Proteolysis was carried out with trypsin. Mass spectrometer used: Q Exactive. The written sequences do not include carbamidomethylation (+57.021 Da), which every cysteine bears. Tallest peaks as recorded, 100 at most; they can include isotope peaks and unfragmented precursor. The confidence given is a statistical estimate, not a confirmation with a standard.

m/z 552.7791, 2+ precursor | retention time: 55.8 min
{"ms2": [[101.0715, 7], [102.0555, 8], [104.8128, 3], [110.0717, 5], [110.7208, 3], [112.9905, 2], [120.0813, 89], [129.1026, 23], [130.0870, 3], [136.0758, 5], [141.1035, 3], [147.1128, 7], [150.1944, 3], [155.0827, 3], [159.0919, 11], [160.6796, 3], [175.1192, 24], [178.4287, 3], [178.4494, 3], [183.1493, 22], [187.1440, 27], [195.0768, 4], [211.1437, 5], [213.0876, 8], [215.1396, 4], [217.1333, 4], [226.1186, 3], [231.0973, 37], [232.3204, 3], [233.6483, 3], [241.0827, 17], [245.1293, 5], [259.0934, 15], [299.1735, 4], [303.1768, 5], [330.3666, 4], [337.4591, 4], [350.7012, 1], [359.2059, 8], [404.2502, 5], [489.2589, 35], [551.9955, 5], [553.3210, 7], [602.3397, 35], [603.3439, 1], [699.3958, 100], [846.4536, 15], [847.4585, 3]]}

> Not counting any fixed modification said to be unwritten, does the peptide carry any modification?
Negative.

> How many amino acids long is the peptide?
Length: 8 residues.

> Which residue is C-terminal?
Arginine (R)

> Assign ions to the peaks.
175.1192 = y1, 303.1768 = y2, 489.2589 = y3, 602.3397 = y4, 699.3958 = y5, 846.4536 = y6, 259.0934 = b2, 241.0827 = b2-H2O, 102.0555 = a1, 231.0973 = a2, 183.1493 = internal PL-CO, 211.1437 = internal PL, 217.1333 = internal FP-CO, 245.1293 = internal FP, 101.0715 = imm(Q), 120.0813 = imm(F), 159.0919 = imm(W), 603.3439 = y4 isotope, 847.4585 = y6 isotope

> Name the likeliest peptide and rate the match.
EEFPLWQR (prob. 99%)

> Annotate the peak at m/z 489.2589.
The peak at m/z 489.2589 comes from y3, that is, the last 3 residues (WQR), charge 1+.